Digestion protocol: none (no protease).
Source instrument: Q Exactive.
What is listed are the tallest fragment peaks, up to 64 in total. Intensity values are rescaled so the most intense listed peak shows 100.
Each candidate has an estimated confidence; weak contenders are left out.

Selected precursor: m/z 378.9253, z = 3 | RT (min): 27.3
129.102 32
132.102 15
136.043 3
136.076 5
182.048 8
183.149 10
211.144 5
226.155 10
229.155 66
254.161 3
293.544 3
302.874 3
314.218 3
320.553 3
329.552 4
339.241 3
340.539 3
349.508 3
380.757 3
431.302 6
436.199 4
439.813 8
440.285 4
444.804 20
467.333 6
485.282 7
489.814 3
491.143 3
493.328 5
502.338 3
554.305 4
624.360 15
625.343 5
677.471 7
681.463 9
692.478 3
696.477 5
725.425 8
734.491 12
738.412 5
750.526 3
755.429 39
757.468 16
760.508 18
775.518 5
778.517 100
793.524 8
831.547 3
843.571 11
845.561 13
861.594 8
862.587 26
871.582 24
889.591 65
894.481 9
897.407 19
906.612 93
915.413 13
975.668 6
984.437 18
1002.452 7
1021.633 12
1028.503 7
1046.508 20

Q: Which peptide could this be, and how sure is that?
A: KPKIKPLTPL, probability 98%

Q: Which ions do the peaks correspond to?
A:
132.102	y1
229.155	y2
226.155	b2
467.333	b4
692.478	b6
906.612	b8
502.338	b9^2+
211.144	y2-18
889.591	b8-17
444.804	b8-18^2+
493.328	b9-18^2+
339.241	PKI internal
440.285	KPLT internal
677.471	PKIKPL internal